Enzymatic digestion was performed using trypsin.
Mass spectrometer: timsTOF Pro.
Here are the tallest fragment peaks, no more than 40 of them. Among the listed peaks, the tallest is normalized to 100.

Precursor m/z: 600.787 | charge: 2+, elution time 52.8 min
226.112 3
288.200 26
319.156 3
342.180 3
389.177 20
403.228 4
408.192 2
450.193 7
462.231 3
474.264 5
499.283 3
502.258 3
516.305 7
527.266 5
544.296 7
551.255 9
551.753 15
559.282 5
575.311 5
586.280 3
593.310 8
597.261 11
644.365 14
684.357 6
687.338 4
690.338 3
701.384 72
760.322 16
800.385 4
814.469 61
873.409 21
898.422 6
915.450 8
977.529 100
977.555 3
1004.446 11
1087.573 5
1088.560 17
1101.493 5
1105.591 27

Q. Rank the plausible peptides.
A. VPMLYFMGDK
Estimated confidence: very high

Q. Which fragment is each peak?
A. 873.409 [y7] | 760.322 [y6] | 597.261 [y5] | 1004.446 [y8] | 551.255 [y9^2] | 450.193 [y4] | 1101.493 [y9] | 319.156 [y3]